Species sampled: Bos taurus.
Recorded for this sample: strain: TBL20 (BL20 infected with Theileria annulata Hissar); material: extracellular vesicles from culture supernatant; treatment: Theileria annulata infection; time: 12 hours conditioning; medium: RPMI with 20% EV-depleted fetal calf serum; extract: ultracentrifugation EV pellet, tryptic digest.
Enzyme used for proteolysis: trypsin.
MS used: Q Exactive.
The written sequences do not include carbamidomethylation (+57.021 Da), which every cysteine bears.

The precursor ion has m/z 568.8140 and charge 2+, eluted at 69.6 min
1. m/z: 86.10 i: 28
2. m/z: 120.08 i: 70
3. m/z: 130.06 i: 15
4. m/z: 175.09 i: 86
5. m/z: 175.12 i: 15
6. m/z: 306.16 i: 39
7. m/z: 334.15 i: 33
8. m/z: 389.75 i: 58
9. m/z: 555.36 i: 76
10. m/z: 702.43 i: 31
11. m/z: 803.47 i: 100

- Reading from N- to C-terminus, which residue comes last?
  R (arginine).

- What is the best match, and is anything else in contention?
  1. FWTFPAVLR (confident)

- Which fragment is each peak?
  Imm-L/I = 86.10; Imm-F = 120.08; y1 = 175.12; a2 = 306.16; b2 = 334.15; y5 = 555.36; y6 = 702.43; y7 = 803.47